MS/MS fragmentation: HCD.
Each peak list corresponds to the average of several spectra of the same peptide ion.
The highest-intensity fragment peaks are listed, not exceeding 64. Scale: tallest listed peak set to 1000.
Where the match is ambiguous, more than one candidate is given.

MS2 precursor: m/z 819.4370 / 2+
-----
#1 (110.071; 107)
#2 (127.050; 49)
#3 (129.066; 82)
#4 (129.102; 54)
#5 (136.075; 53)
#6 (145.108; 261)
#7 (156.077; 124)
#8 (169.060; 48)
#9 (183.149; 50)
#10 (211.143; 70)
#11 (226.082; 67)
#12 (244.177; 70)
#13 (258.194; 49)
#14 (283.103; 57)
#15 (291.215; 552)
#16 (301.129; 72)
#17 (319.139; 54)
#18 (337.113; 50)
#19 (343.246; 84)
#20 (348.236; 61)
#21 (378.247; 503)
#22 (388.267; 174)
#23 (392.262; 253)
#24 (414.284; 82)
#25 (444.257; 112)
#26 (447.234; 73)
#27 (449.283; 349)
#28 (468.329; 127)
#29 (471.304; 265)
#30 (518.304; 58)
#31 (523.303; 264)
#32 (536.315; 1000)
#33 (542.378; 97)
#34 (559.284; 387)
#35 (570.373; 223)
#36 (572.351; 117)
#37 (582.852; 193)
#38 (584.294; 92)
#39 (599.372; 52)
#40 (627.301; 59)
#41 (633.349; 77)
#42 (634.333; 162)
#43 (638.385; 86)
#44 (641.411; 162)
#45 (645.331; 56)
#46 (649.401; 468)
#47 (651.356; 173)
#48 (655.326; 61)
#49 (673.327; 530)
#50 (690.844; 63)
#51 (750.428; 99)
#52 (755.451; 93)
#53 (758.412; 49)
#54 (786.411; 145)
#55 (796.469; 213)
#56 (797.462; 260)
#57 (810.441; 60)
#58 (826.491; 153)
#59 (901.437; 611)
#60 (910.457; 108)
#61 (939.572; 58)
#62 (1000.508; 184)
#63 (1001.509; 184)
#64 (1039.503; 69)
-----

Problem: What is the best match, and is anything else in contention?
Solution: [iTRAQ4plex]-LPLMEC[Carbamidomethyl]VQMTK[iTRAQ4plex] [very strong, 99%]

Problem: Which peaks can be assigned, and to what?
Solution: 145.108 -> cleaved tag; 258.194 -> b1; 291.215 -> y1; 392.262 -> y2; 468.329 -> b3; 523.303 -> y3; 599.372 -> b4; 633.349 -> y4-H2O; 634.333 -> y4-NH3; 651.356 -> y4; 690.844 -> y10++; 750.428 -> y5; 910.457 -> y6; 1039.503 -> y7

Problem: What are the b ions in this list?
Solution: b1, b3 and b4.

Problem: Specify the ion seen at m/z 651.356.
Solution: m/z 651.356 is assigned as y4, that is, the last 4 residues (QMTK), charge 1+.

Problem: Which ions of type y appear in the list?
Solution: y1, y2, y3, y4, y5, y6, y7 and y10.